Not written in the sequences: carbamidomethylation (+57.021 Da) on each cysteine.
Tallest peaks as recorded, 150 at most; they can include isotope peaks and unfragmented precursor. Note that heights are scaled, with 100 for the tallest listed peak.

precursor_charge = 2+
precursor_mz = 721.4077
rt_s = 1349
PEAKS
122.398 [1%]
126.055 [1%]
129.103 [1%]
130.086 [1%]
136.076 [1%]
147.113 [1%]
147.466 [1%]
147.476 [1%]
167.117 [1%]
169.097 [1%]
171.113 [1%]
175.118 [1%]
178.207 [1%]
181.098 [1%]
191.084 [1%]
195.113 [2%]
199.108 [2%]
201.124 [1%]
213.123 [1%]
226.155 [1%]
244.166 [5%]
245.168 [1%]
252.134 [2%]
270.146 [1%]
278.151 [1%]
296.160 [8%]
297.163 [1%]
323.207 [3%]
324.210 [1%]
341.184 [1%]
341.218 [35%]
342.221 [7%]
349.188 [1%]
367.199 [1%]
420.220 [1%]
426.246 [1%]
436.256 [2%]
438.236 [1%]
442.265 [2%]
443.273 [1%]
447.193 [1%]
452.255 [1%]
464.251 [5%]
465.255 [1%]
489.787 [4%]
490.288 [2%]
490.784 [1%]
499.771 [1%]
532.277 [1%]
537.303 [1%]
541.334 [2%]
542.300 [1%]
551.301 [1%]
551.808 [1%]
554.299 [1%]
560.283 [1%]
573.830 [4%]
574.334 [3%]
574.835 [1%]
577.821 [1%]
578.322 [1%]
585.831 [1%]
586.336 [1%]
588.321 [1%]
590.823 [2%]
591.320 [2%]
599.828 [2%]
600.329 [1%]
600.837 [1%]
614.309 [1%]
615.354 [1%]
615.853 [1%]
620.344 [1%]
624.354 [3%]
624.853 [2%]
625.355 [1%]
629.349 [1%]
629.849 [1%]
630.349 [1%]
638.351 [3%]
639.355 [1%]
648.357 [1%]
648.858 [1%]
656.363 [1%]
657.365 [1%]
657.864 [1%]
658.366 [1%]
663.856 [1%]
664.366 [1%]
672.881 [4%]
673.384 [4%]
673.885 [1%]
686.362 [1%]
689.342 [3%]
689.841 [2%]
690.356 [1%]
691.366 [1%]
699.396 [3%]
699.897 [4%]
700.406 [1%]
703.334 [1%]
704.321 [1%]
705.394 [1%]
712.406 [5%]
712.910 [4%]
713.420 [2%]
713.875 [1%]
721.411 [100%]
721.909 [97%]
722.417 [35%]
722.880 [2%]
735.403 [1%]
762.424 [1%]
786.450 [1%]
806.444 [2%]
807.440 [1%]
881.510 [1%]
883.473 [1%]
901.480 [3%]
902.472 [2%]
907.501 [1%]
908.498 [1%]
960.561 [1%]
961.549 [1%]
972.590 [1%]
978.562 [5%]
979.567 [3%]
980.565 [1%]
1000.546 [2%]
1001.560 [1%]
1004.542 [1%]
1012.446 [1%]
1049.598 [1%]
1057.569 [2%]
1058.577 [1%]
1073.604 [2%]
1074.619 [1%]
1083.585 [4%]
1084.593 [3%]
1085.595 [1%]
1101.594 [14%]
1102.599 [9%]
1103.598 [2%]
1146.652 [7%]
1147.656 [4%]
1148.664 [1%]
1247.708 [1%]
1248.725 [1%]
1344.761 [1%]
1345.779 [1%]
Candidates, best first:
* PPTPAPPKDVTPPK [99%]
Precursor mass error: +2.2 ppm | Bond coverage: 12 of 13 | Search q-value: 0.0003 | Measured neutral mass: 1440.801 Da
Ion assignments: 147.113 (y1), 244.166 (y2), 341.218 (y3), 442.265 (y4), 541.334 (y5), 656.363 (y6), 881.510 (y8), 978.562 (y9), 489.787 (y9²⁺), 1049.598 (y10), 1146.652 (y11), 573.830 (y11²⁺), 1247.708 (y12), 624.354 (y12²⁺), 1344.761 (y13), 672.881 (y13²⁺), 195.113 (b2), 296.160 (b3), 464.251 (b5), 786.450 (b8), 901.480 (b9), 1000.546 (b10), 1101.594 (b11), 551.301 (b11²⁺), 599.828 (b12²⁺), 648.357 (b13²⁺), 129.103 (y1-H2O), 130.086 (y1-NH3), 226.155 (y2-H2O), 323.207 (y3-H2O), 638.351 (y6-H2O), 960.561 (y9-H2O), 615.354 (y12-H2O²⁺), 278.151 (b3-H2O), 883.473 (b9-H2O), 1083.585 (b11-H2O), 542.300 (b11-H2O²⁺), 590.823 (b12-H2O²⁺), 167.117 (a2), 436.256 (a5), 1073.604 (a11), 712.406 (precursor-H2O²⁺), 721.411 (precursor²⁺), 169.097 (int PA), 171.113 (int PT-CO), 181.098 (int PT-H2O), 199.108 (int PT), 201.124 (int VT), 252.134 (int TPA-H2O), 270.146 (int TPA), 341.184 (int PKD), 367.199 (int PTPA), 438.236 (int PPKD), 537.303 (int PPKDV), 245.168 (y2+i), 297.163 (b3+i), 324.210 (y3-H2O+i), 342.221 (y3+i), 443.273 (y4+i), 465.255 (b5+i), 490.288 (y9²⁺+i), 490.784 (y9²⁺+2i), 574.334 (y11²⁺+i), 574.835 (y11²⁺+2i), 591.320 (b12-H2O²⁺+i), 600.329 (b12²⁺+i), 600.837 (b12²⁺+2i), 615.853 (y12-H2O²⁺+i), 624.853 (y12²⁺+i), 625.355 (y12²⁺+2i), 639.355 (y6-H2O+i), 648.858 (b13²⁺+i), 673.384 (y13²⁺+i), 673.885 (y13²⁺+2i), 712.910 (precursor-H2O²⁺+i), 713.420 (precursor-H2O²⁺+2i), 721.909 (precursor²⁺+i), 722.417 (precursor²⁺+2i), 902.472 (b9+i), 961.549 (y9-H2O+i), 979.567 (y9+i), 980.565 (y9+2i), 1001.560 (b10+i), 1074.619 (a11+i), 1084.593 (b11-H2O+i), 1085.595 (b11-H2O+2i), 1102.599 (b11+i), 1103.598 (b11+2i), 1147.656 (y11+i), 1148.664 (y11+2i), 1248.725 (y12+i), 1345.779 (y13+i)

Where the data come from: Recorded for this sample: run type: standard; material: synthetic tryptic peptide pool. Spectra were recorded on Orbitrap Fusion ETD using HCD fragmentation. Sample: chemically synthesised peptides.